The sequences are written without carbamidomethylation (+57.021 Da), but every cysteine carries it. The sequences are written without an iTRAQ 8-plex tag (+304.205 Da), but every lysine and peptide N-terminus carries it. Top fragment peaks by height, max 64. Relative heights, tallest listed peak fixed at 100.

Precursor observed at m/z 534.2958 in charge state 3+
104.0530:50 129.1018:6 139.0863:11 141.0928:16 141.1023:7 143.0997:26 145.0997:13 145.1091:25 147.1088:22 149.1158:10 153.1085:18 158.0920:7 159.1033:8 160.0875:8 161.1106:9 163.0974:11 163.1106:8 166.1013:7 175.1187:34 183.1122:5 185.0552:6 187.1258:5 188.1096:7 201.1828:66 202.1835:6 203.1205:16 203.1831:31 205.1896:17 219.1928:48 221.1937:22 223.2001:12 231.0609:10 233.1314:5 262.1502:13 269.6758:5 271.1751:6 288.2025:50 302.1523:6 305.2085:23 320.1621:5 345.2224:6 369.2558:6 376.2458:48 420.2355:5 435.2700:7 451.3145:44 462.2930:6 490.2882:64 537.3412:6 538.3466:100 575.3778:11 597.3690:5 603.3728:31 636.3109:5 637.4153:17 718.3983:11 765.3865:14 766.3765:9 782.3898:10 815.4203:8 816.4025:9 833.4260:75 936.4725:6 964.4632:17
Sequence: ANLN[Deamidated]DMVSK 99%
PTMs: deamidation on N4; Chemical formula: C54[13C]14H117N17[15N]2O22S; Calculated monoisotopic mass: 1599.8752 Da; Precursor mass error: -6.0 ppm; Bonds covered: 8 of 8; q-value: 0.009; Organism: Microcystis aeruginosa; Residues the ladder does not order: none
Ions assigned: immonium M 104.0530 | int N[Deamidated]D 231.0609 | y2^2 269.6758 | whole tag 305.2085 | b1 376.2458 | y1 451.3145 | a2 462.2930 | b2 490.2882 | y2 538.3466 | a3 575.3778 | b3 603.3728 | y3 637.4153 | b4 718.3983 | b5-H2O 815.4203 | b5-NH3 816.4025 | b5 833.4260 | a6 936.4725 | b6 964.4632

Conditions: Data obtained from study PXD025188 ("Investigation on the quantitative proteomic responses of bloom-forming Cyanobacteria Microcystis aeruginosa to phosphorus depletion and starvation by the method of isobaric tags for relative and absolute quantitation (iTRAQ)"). The analysed material came from Microcystis aeruginosa. Conditions of this sample: strain: FACHB-905; material: cells; medium: BG-11 with varied phosphorus; time: 7 days; mixed conditions: phosphorus 5.4 mg/L (2 replicates), 0.054 mg/L (3 replicates), 0 mg/L (3 replicates); fraction: SCX fraction 7. Proteolytic enzyme: trypsin. Acquisition details: instrument Q Exactive HF, fragmentation HCD.